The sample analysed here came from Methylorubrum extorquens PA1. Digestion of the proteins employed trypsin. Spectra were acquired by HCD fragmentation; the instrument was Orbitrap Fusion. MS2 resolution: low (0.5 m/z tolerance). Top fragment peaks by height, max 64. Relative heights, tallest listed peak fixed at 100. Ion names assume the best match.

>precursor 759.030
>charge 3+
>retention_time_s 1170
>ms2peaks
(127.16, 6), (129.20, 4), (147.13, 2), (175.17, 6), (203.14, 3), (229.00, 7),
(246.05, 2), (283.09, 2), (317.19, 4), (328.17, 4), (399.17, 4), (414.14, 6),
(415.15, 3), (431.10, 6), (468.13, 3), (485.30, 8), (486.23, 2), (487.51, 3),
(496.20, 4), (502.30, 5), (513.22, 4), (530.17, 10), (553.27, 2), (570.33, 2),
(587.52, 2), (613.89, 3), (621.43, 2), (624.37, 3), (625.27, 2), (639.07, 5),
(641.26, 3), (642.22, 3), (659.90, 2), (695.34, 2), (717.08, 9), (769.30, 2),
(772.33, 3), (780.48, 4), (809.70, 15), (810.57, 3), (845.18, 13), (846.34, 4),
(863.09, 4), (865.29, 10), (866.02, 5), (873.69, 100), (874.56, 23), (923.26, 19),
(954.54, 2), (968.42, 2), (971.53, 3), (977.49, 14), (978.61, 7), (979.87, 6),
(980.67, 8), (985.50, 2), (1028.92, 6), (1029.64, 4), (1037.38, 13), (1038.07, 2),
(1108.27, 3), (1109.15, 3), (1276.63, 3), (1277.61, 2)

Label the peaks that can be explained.
147.13,y1
175.17,a2
203.14,b2
317.19,b3
414.14,b4-NH3
431.10,b4
513.22,b5-NH3
530.17,b5
553.27,y11++
621.43,y6
717.08,y15++
809.70,y17++
845.18,y18++
873.69,y19++
923.26,y20++
977.49,y10
978.61,y10 M+1
979.87,y21++
1029.64,b22++
1037.38,y22++
1276.63,y13
1277.61,y13 M+1

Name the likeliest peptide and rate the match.
1. AMNNVGAGQGVGNKPGSDQTSSAK	0.99

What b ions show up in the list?
b2, b3, b4, b5 and b22.

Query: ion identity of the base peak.
m/z 873.69 is assigned as y19++, that is, the last 19 residues (GAGQGVGNKPGSDQTSSAK), charge 2+.